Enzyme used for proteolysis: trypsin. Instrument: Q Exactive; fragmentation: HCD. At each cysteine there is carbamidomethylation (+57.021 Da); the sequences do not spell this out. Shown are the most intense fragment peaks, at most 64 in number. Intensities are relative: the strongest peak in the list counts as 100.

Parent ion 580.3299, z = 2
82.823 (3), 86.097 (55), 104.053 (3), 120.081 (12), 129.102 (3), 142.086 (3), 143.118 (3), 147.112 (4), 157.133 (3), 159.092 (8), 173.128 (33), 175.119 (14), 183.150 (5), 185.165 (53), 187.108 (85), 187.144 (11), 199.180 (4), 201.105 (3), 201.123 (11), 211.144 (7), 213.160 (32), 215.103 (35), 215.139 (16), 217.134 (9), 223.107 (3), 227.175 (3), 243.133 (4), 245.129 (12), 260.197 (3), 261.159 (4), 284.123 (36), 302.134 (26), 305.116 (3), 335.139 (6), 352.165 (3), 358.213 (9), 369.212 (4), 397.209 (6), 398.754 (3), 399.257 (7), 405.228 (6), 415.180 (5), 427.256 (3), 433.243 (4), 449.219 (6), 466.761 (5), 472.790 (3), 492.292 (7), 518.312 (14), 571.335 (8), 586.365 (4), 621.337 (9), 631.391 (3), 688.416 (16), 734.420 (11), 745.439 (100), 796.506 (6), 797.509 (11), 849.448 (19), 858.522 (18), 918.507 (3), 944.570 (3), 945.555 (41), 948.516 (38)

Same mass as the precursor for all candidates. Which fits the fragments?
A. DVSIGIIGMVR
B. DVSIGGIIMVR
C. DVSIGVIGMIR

B. b and y ions matched in the spectrum: 8 for A, 10 for B and 7 for C.

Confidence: 99%
Peak annotations: y1 at 175.12; y3 at 405.23; y4 at 518.31; y5 at 631.39; y6 at 688.42; y7 at 745.44; y8 at 858.52; y9 at 945.56; b2 at 215.10; b3 at 302.13; b3-H2O at 284.12; b4-H2O at 397.21; a2 at 187.11; int(SI-CO) at 173.13; int(II-CO) at 199.18; int(SI) at 201.12; int(II) at 227.18; int(IIM) at 358.21; imm L/I at 86.10; imm M at 104.05
Probably co-isolated: VIVDIEAVFR (2+, m/z 580.84): b2 at 213.16; b4 at 427.26; y4 at 492.29; y5 at 621.34; y6 at 734.42; y7 at 849.45; y8 at 948.52